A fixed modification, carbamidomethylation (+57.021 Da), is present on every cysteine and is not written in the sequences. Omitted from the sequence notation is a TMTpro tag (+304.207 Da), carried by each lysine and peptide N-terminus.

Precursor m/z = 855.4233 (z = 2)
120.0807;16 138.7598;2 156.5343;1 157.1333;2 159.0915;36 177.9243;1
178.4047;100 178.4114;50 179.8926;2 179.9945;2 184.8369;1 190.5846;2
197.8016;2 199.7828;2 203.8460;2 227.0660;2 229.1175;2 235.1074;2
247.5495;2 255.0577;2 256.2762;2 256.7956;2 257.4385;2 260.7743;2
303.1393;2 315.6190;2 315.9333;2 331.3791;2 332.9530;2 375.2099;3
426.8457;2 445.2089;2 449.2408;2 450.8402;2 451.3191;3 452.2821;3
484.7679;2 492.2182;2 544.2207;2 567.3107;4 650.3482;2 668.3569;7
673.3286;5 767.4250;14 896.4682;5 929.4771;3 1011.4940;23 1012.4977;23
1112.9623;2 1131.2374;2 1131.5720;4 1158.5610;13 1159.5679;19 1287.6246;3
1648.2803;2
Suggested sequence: FDTVEDFWALY
ID confidence: very high
PTMs: only the fixed ones | Molecular formula: C77[13C]7H113N13[15N]2O23 | Calculated mass: 1708.8309 Da | Explained intensity: 36% | Bond coverage: 7 of 10 | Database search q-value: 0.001 | From protein: Eukaryotic translation initiation factor 4E (EIF4E, P06730) | Species: Homo sapiens | Cleavage: one end was not made by the enzyme
Peaks accounted for: b1 = 452.2821; b2 = 567.3107; b3 = 668.3569; b4 = 767.4250; b5 = 896.4682; b6 = 1011.4940; b7 = 1158.5610; b3-H2O = 650.3482; immonium F = 120.0807; immonium W = 159.0915; b6 iso1 = 1012.4977

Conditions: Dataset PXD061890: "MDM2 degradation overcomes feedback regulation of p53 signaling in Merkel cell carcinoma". Sample source (organism): Homo sapiens. Digested with trypsin. Data were collected with HCD fragmentation on Orbitrap Fusion Lumos.